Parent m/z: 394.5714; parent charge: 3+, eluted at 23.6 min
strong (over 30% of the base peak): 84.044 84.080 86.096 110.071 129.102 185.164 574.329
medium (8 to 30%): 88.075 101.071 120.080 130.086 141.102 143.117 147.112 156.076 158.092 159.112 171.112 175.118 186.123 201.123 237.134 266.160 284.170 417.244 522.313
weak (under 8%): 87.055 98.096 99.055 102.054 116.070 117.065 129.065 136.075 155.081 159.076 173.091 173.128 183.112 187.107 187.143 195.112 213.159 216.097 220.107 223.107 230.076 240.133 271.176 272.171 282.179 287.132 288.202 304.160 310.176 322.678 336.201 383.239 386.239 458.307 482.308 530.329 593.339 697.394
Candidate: [Carbamidomethyl]-KLSVSQVVHK
Posterior probability: 80%
Close rivals: K[Carbamidomethyl]LSVSQVVHK, probability 5%; none of these, probability 15%
Too few site-determining ions to place the modification firmly.
Observed mass: 1180.692 Da
Annotated peaks (top candidate):
* 84.044 = imm Q-NH3
* 84.080 = imm K-NH3
* 86.096 = imm L/I
* 101.071 = imm Q
* 110.071 = imm H
* 129.102 = y1-H2O
* 130.086 = y1-NH3
* 141.102 = b2-H2O^2+
* 147.112 = y1
* 186.123 = b1
* 266.160 = y2-H2O
* 282.179 = b2-NH3
* 284.170 = y2
* 336.201 = int(VVH)
* 383.239 = y3
* 386.239 = b3
* 482.308 = y4
* 593.339 = y5-NH3
* 697.394 = y6

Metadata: The proteins underwent trypsin digestion. Acquired with HCD fragmentation.